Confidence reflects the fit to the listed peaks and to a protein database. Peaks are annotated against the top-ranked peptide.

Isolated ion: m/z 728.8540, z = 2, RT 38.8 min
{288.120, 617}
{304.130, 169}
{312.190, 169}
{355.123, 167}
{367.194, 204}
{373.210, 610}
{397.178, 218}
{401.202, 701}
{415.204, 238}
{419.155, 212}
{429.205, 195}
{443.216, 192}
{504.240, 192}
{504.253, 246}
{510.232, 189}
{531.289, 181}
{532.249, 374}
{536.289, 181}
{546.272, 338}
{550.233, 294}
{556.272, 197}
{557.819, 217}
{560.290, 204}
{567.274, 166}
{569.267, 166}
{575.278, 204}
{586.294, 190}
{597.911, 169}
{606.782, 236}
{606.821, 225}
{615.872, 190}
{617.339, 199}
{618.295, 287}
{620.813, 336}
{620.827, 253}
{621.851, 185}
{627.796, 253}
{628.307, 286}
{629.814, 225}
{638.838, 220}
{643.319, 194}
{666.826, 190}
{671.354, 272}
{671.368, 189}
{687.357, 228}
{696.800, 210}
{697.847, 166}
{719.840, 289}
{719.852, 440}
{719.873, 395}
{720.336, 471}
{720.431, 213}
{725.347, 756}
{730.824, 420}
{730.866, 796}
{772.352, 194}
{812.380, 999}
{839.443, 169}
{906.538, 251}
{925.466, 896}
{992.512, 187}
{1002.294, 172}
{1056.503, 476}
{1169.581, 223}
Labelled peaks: 812.380 (y8) | 925.466 (y9) | 725.347 (y7) | 401.202 (b4) | 288.120 (b3) | 373.210 (a4) | 1056.503 (y10) | 720.336 (parent-NH3²⁺) | 719.852 (parent-H2O²⁺) | 532.249 (b5) | 620.813 (y12²⁺) | 1169.581 (y11) | 367.194 (y3)
Best hit: TDALMLSGETAYGK
P(correct): 99%
Bond coverage: 7 of 13; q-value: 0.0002; Species: Phocaeicola dorei; Residues the ladder does not order: T1-D2, G8-A11, Y12-K14

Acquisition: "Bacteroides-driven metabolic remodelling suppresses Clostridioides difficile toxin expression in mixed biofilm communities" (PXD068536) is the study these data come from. Origin (species): Phocaeicola dorei CL02T00C15. Recorded for this sample: strain: CL02T00C15; medium: SAB+ broth. The digesting enzyme was trypsin. The experiment used timsTOF Pro as its mass spectrometer.